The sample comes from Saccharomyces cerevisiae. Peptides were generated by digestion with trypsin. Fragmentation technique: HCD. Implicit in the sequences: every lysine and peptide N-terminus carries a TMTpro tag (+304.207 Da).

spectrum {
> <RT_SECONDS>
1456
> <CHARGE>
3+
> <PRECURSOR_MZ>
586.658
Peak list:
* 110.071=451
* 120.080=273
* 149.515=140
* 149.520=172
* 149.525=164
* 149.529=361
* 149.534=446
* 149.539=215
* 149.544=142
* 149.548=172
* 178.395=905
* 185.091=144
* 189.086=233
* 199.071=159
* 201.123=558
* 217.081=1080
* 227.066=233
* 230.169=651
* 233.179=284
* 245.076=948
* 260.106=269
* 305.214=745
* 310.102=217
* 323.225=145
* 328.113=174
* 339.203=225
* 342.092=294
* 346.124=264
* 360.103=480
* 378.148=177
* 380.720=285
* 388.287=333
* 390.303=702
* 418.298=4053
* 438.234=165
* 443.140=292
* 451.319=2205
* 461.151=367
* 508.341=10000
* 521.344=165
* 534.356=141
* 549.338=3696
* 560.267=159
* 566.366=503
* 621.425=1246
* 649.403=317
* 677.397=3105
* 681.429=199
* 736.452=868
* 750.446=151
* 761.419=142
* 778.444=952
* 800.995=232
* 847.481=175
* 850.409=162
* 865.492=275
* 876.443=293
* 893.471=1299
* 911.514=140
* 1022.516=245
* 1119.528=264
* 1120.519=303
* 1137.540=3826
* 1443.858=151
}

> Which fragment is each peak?
  451.319 y1
  508.341 y2
  621.425 y3
  736.452 y4
  865.492 y5
  418.298 b1
  549.338 b2
  677.397 b3
  778.444 b4
  893.471 b5
  1022.516 b6
  1137.540 b7
  847.481 y5-H2O
  761.419 b4-NH3
  876.443 b5-NH3
  1119.528 b7-H2O
  1120.519 b7-NH3
  390.303 a1
  521.344 a2
  649.403 a3
  750.446 a4
  189.086 int. TD-CO
  199.071 int. TD-H2O
  217.081 int. TD
  227.066 int. DE-H2O
  245.076 int. DE
  260.106 int. MQ
  328.113 int. TDE-H2O
  342.092 int. DED-H2O
  346.124 int. TDE
  360.103 int. DED
  461.151 int. TDED
  305.214 whole tag

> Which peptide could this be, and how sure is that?
IMQTDEDIGK [0.99]

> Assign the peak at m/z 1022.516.
The ion observed at m/z 1022.516 is b6. It represents the first 6 residues (IMQTDE), charge 1+.

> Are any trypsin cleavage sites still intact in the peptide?
Zero.